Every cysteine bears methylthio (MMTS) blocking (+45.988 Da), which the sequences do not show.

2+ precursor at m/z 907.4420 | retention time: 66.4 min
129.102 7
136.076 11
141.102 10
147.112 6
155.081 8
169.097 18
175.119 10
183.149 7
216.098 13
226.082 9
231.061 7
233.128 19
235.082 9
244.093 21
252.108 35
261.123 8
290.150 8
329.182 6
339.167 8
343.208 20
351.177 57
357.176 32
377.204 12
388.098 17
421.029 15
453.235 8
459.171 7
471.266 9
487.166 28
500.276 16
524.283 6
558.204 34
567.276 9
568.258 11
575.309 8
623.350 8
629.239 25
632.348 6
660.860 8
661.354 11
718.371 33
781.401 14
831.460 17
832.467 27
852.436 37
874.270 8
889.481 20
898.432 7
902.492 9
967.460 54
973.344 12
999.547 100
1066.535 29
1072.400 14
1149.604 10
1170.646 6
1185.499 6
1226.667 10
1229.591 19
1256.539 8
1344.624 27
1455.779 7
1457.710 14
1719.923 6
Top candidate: QDLLDYVN(+0.98)AFYQPAR [99%]
Mods: deamidation on N8
Theoretical neutral mass: 1812.8683 Da
Mass error: +0.7 ppm
Share of listed intensity explained: 35%
Backbone bonds with an ion: 11 of 14
Organism: Diaphorina citri
Precursor neutral mass: 1812.869 Da
Stretches of unproven order: Q1-D2, F10-Y11, P13-A14
Peak labels: [(136.076, "imm Y"), (175.119, "y1"), (216.098, "a2"), (226.082, "b2-H2O"), (244.093, "b2"), (329.182, "a3"), (339.167, "b3-H2O"), (343.208, "y3"), (357.176, "b3"), (453.235, "b4-NH3"), (471.266, "y4"), (567.276, "b5-H2O"), (568.258, "b5-NH3"), (781.401, "y6"), (852.436, "y7"), (898.432, "p-H2O^2+"), (967.460, "y8"), (1066.535, "y9"), (1229.591, "y10"), (1344.624, "y11"), (1457.710, "y12")]

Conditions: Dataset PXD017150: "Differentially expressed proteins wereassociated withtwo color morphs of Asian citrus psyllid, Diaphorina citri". Derived from Diaphorina citri. The study compares protein profiles of blue and non-blue (gray and yellow) color morphs of the Asian citrus psyllid, which differ in flight capacity and in how efficiently they transmit the Huanglongbing-associated bacterium. It also asks how infection with that bacterium changes the abundance of immunity-related proteins in each morph. Enzyme: trypsin. These spectra were measured on Q Exactive.